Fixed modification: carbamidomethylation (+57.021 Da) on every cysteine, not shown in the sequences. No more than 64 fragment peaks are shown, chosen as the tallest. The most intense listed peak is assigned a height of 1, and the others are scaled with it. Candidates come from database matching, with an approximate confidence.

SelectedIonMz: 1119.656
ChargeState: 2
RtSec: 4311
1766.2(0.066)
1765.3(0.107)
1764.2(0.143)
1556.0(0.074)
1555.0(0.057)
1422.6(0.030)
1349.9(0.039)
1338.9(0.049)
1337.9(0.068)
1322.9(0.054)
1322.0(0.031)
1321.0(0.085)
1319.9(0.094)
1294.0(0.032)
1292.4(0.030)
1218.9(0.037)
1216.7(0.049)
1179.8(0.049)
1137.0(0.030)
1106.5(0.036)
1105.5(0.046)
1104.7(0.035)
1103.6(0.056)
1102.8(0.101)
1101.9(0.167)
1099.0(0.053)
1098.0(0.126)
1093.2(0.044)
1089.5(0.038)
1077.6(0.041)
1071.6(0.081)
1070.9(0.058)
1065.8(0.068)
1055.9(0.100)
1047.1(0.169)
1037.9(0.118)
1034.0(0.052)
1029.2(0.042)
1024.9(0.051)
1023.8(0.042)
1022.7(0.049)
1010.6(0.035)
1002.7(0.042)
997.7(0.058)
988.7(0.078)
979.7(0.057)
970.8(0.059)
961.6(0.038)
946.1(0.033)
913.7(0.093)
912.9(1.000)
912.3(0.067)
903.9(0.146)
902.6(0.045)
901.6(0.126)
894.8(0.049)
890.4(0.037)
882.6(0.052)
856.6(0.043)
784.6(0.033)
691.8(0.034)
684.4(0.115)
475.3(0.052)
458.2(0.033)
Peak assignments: [(458.2, "y4-NH3"), (475.3, "y4"), (684.4, "b6"), (894.8, "b8"), (901.6, "y8"), (902.6, "y8 isotope"), (903.9, "y16-H2O²⁺"), (912.9, "y16²⁺"), (1002.7, "y9"), (1022.7, "b9"), (1047.1, "b19²⁺"), (1216.7, "y11"), (1218.9, "b11-H2O"), (1319.9, "b12-H2O"), (1321.0, "b12-H2O isotope"), (1337.9, "b12"), (1338.9, "b12 isotope"), (1555.0, "y14"), (1764.2, "b16"), (1765.3, "b16 isotope")]
Candidates, best first:
  LSVDLRPLKITTPLTDQTVK (confidence 0.99)
Modifications: none
Matched intensity: 50%
Bond coverage: 8 of 19
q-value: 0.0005
Organism: Mus musculus
Stretches of unproven order: L1-D4, L5-R6, P7-L8, I10-T11, P13-D16, Q17-V19

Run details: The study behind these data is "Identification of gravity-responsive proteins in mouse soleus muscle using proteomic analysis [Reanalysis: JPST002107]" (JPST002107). Taxonomy: Mus musculus. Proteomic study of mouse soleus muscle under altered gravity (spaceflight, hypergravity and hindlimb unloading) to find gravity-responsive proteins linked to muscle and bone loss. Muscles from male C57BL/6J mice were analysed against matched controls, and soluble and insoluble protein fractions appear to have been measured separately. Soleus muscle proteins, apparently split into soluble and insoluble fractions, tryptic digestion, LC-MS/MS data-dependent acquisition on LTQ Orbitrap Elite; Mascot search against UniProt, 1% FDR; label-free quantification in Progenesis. Protease used: trypsin. Spectra from LTQ Orbitrap Elite, fragmentation method CID. Fragment tolerance: 0.5 m/z.